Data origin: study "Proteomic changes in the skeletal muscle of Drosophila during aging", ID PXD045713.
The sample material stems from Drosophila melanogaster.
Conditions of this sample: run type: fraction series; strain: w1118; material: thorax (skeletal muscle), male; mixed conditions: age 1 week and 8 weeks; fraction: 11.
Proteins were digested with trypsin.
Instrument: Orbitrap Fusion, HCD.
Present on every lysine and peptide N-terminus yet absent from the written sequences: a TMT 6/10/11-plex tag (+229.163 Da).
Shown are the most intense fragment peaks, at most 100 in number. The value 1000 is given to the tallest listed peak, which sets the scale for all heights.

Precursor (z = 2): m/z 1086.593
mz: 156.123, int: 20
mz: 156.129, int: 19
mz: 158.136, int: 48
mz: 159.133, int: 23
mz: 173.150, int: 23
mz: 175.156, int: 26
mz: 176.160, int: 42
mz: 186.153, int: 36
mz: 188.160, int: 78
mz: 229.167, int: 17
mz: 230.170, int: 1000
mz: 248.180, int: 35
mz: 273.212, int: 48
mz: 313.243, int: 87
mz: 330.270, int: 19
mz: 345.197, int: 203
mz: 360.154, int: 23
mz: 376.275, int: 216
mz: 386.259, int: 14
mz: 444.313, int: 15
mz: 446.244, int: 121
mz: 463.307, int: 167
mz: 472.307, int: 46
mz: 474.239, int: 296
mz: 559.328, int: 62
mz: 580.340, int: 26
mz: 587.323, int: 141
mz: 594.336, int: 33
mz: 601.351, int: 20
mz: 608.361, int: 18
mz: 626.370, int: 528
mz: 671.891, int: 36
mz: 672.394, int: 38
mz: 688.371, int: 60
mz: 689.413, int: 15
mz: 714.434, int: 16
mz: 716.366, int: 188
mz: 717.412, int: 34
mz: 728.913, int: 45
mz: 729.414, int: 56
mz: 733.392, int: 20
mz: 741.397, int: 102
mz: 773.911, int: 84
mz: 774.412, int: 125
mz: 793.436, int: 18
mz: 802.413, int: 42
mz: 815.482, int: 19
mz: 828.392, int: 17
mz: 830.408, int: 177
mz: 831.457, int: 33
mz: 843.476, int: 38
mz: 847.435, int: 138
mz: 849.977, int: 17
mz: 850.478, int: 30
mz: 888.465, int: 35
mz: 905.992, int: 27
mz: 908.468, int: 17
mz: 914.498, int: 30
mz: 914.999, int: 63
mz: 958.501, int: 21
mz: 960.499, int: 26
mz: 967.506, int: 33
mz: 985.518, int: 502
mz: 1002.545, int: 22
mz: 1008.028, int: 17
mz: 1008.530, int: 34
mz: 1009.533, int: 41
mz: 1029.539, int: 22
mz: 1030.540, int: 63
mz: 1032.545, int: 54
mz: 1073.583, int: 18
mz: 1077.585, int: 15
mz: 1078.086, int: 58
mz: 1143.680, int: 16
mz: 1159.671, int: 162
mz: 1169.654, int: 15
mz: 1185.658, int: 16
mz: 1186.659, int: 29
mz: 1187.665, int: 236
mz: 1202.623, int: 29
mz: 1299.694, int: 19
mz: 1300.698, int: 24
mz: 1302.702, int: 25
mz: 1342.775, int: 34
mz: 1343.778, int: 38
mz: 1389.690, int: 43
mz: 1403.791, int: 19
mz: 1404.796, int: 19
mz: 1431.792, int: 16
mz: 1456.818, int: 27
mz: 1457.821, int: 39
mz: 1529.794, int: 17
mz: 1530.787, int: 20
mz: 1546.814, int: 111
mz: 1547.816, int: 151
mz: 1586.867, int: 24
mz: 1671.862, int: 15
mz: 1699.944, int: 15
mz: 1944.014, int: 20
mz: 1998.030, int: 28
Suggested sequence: DELENKPFDYSK, probability 99%
Mods: only the fixed ones | Molecular formula: C90[13C]12H157N18[15N]3O30 | Theoretical neutral mass: 2171.1719 Da | Explained intensity: 79% | Backbone bonds with an ion: 11 of 11 | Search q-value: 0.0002 | Protein match: MICOS complex subunit Mic60 (Mitofilin, P91928) | Location: 659-670 | Precursor neutral mass: 2171.171 Da | Stretches of unproven order: none
Labelled peaks: 230.170 (whole tag), 345.197 (b1), 360.154 (int PFD), 376.275 (y1), 444.313 (int NK-28), 446.244 (a2), 463.307 (y2), 472.307 (int NK), 474.239 (b2), 559.328 (a3), 587.323 (b3), 594.336 (b6^2), 601.351 (int ENK), 608.361 (y3-18), 626.370 (y3), 671.891 (y7^2), 672.394 (y7^2+i), 688.371 (a4), 714.434 (int LENK), 716.366 (b4), 717.412 (int KPFD), 728.913 (y8^2), 729.414 (y8^2+i), 741.397 (y4), 773.911 (b9^2), 774.412 (b9^2+i), 793.436 (y9^2), 802.413 (a5), 830.408 (b5), 849.977 (y10^2), 850.478 (y10^2+i), 888.465 (y5), 905.992 (y11-17^2), 914.498 (y11^2), 914.999 (y11^2+i), 967.506 (y6-18), 985.518 (y6), 1077.585 (precursor-18^2), 1078.086 (precursor-17^2), 1159.671 (a6), 1169.654 (b6-18), 1187.665 (b6), 1342.775 (y7), 1343.778 (y7+i), 1403.791 (a8), 1404.796 (a8+i), 1431.792 (b8), 1456.818 (y8), 1457.821 (y8+i), 1529.794 (b9-17), 1530.787 (b9-17+i), 1546.814 (b9), 1547.816 (b9+i)